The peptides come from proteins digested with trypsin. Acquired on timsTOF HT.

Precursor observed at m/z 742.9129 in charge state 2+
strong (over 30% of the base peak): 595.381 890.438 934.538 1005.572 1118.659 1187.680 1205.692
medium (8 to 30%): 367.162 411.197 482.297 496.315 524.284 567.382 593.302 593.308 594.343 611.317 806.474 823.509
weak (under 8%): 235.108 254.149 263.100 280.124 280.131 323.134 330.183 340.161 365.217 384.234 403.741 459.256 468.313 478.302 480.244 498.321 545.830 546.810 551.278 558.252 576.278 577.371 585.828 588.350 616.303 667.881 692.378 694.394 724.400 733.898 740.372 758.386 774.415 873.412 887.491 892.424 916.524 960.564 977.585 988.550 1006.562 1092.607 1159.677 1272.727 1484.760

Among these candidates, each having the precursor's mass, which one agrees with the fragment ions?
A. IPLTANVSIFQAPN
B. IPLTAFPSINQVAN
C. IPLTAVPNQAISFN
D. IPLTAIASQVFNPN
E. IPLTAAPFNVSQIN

Candidate C, IPLTAVPNQAISFN. Totals of matched b and y ions: 2 for A, 1 for B, 12 for C, 1 for D and 1 for E.

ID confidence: confident
Explained peaks:
| m/z | ion |
|---|---|
| 235.108 | int(SF) |
| 263.100 | y2-NH3 |
| 280.131 | y2 |
| 340.161 | int(PNQ) |
| 367.162 | y3 |
| 411.197 | int(PNQA) |
| 478.302 | b5-H2O |
| 480.244 | y4 |
| 482.297 | int(PLTAV) |
| 496.315 | b5 |
| 524.284 | int(PNQAI) |
| 551.278 | y5 |
| 577.371 | b6-H2O |
| 595.381 | b6 |
| 611.317 | int(PNQAIS) |
| 733.898 | prec-H2O 2+ |
| 806.474 | b8 |
| 873.412 | y8-NH3 |
| 890.438 | y8 |
| 916.524 | b9-H2O |
| 934.538 | b9 |
| 977.585 | a10 |
| 988.550 | b10-NH3 |
| 1005.572 | b10 |
| 1118.659 | b11 |
| 1187.680 | b12-H2O |
| 1205.692 | b12 |